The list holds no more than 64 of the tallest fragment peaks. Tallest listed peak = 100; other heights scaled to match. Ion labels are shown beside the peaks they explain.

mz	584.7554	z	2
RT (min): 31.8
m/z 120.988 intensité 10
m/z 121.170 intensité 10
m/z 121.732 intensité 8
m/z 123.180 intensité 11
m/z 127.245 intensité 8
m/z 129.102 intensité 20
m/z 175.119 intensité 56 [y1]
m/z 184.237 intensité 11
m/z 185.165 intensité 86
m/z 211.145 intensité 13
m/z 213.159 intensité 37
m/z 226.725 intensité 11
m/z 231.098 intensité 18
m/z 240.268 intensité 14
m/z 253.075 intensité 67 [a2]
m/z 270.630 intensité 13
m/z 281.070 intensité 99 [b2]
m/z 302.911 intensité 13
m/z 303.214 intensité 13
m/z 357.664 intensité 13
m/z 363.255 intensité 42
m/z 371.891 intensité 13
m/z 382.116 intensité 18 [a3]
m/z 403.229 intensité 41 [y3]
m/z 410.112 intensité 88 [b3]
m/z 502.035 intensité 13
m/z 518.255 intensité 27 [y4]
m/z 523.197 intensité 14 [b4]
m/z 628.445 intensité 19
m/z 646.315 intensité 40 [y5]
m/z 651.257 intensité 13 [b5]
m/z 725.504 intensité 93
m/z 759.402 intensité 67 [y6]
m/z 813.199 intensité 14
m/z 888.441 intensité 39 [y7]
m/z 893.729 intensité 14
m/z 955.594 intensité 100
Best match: C(pyrocam)HELQDIDR, 75%

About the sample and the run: Digestion of the proteins employed trypsin. The spectra were recorded on Orbitrap Fusion.